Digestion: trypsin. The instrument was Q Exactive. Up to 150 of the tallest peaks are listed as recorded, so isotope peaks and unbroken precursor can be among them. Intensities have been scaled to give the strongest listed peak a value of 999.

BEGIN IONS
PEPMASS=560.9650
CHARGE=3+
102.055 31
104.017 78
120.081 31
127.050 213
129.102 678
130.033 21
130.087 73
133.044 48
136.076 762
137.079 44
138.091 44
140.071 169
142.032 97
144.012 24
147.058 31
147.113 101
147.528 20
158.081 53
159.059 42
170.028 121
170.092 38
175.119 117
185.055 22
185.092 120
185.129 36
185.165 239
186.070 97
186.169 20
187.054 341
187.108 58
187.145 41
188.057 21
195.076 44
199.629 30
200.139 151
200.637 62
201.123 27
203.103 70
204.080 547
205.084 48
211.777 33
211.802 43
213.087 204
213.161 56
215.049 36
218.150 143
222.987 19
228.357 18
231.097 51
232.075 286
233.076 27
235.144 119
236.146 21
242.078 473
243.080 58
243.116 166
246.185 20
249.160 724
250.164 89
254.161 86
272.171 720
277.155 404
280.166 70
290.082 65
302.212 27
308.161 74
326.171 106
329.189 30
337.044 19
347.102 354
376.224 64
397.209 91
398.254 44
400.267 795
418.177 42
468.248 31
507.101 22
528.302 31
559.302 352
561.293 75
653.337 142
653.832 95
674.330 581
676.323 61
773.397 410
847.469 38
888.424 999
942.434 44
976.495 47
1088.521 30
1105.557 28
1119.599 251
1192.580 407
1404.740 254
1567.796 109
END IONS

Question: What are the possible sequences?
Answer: LYVISEETKRDEAK
Estimated confidence: 99%

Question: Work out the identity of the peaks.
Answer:
| m/z | ion |
|---|---|
| 102.055 | immonium E |
| 129.102 | y1-H2O |
| 130.087 | y1-NH3 |
| 136.076 | immonium Y |
| 137.079 | immonium Y isotope |
| 147.113 | y1 |
| 200.139 | y2-H2O |
| 201.123 | y2-NH3 |
| 218.150 | y2 |
| 249.160 | a2 |
| 250.164 | a2 isotope |
| 277.155 | b2 |
| 376.224 | b3 |
| 653.337 | y11 2+ |
| 847.469 | y7 |
| 1088.521 | y9-NH3 |
| 1105.557 | y9 |
| 1192.580 | y10 |
| 1404.740 | y12 |
| 1567.796 | y13 |

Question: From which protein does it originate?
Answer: L-arabinose isomerase (araA, P94523), residues 235 to 248.

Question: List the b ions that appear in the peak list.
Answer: b2 and b3.